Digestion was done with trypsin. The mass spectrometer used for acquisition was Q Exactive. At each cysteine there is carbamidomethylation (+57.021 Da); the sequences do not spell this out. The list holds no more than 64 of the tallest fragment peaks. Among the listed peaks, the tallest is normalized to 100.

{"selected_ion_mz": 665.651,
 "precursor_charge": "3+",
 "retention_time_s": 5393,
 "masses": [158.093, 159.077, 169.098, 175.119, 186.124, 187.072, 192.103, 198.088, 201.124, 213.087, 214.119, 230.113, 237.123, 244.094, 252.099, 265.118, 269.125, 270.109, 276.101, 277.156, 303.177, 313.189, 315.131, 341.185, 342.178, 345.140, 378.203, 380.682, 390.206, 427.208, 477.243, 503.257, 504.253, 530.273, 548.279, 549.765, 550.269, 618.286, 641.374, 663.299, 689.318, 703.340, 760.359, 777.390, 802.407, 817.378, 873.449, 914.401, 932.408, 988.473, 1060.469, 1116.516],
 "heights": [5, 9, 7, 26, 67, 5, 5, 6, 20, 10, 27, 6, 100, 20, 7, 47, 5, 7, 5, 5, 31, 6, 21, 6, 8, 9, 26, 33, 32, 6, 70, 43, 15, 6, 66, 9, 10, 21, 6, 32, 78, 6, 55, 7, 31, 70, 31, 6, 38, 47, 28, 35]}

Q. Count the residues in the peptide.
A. Peptide length = 21 residues.

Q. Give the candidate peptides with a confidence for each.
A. TYLAQSGLTGADGPDASSAGR
Probability: 99%
Could also be: n/a

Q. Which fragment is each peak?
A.
158.09  y1-NH3
159.08  TG internal
175.12  y1
187.07  AD internal
213.09  PD internal
230.11  TGA internal
237.12  a2
244.09  GAD internal
265.12  b2
270.11  DGP internal
277.16  YL internal
303.18  y3
313.19  LAQ internal
345.14  TGAD internal
378.20  b3
380.68  y8 2+
390.21  y4
477.24  y5
530.27  y6-H2O
548.28  y6
663.30  y7
703.34  b7-H2O
760.36  y8
817.38  y9
914.40  y10-H2O
932.41  y10
1060.47  y12

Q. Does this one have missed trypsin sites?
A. None.

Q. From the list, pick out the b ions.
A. b2 and b3.